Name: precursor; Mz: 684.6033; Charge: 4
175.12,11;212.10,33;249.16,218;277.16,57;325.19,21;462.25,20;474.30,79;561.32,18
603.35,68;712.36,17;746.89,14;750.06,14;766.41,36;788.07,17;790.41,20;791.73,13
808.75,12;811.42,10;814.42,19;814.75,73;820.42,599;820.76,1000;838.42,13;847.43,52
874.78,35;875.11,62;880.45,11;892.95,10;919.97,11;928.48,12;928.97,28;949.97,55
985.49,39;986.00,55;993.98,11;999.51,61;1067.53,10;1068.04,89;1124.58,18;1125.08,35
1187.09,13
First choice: LYPNIHVNYRPISGSGSNYESVLR
Match confidence: 0.99
PTMs: none
Formula: C122H187N35O37
Calculated monoisotopic mass: 2734.3827 Da
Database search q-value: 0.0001
Protein match: Multiple sugar-binding protein (msmE, A0A0D8FU92)
Taxon: Ferrimicrobium acidiphilum
Explained peaks:
175.12 → y1+
474.30 → y4+
603.35 → y5+
766.41 → y6+
880.45 → y7+
811.42 → y15++
892.95 → y16++
949.97 → y17++
999.51 → y18++
1068.04 → y19++
712.36 → y19+++
1124.58 → y20++
750.06 → y20+++
788.07 → y21+++
820.42 → y22+++
874.78 → y23+++
277.16 → b2+
928.48 → b17++
985.49 → b18++
919.97 → b17-NH3++
249.16 → a2+
212.10 → internal-PN
325.19 → internal-PNI
462.25 → internal-PNIH
561.32 → internal-PNIHV
820.76 → y22+++ isotope
875.11 → y23+++ isotope
986.00 → b18++ isotope
1125.08 → y20++ isotope

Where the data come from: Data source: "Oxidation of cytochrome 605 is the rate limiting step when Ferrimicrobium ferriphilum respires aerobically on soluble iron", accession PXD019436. Species sampled: Ferrimicrobium acidiphilum DSM 19497. Experimental condition: strain: DSM 19497; material: cells. For digestion, trypsin was used. Recorded with HCD fragmentation (instrument: Orbitrap Fusion).